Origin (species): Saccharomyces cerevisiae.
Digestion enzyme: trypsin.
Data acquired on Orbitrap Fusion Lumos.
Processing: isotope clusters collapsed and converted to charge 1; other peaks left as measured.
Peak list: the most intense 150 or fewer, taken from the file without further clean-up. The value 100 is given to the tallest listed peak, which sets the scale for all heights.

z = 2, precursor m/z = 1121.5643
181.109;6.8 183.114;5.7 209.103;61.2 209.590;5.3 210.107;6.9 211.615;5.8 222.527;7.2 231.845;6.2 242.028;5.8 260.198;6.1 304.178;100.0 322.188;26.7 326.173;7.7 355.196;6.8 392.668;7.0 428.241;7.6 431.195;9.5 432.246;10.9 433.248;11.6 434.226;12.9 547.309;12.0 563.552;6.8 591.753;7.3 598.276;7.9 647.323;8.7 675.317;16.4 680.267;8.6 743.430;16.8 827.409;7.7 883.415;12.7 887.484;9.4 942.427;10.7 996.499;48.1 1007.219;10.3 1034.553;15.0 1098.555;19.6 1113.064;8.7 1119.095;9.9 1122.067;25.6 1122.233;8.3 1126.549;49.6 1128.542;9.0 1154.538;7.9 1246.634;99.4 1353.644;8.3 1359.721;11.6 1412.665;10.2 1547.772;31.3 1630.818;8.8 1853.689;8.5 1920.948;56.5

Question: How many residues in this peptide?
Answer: Residues: 21.

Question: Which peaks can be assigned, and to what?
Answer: 181.109 a2, 209.103 b2, 210.107 b2 13C, 304.178 b3-H2O, 322.188 b3, 326.173 int(LPD), 431.195 int(PFEG), 434.226 y4, 547.309 y5, 675.317 int(PFEGML), 743.430 y7, 883.415 b8, 887.484 y9, 996.499 b9, 1034.553 y10, 1246.634 y12, 1359.721 y13, 1412.665 b13, 1547.772 y15, 1920.948 y18

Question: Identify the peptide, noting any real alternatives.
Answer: HALPFEGMLPDFGSPVIEGTK, probability 0.99